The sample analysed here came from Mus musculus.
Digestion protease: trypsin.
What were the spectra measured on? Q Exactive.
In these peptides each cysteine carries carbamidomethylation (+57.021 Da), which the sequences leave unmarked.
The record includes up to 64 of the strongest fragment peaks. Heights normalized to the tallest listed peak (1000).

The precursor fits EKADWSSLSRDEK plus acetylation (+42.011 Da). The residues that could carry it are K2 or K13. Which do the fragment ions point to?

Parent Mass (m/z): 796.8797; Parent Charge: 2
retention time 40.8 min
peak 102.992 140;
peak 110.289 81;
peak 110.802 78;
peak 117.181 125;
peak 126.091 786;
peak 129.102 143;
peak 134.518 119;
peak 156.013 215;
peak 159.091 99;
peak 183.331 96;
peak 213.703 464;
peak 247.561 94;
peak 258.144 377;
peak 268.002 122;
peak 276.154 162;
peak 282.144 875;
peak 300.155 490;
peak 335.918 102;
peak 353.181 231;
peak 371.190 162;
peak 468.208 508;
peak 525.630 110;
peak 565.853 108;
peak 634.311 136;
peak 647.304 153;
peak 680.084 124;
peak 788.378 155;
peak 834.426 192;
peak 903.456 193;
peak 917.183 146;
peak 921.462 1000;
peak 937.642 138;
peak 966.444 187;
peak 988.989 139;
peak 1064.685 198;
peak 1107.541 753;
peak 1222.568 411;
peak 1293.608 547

K2 bears the modification, and the peptide is EK[+42.0106]ADWSSLSRDEK. K2 accounts for y8+ at 921.462, y9+ at 1107.541 and y11+ at 1293.608, which K13 cannot do.

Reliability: strong
Labelled peaks:
* 276.154 = y2+
* 634.311 = y5+
* 834.426 = y7+
* 921.462 = y8+
* 1107.541 = y9+
* 1222.568 = y10+
* 1293.608 = y11+
* 647.304 = y11++
* 300.155 = b2+
* 371.190 = b3+
* 129.102 = y1-H2O+
* 258.144 = y2-H2O+
* 903.456 = y8-H2O+
* 282.144 = b2-H2O+
* 353.181 = b3-H2O+
* 468.208 = b4-H2O+
* 126.091 = Imm-K(ac)-NH3
* 159.091 = Imm-W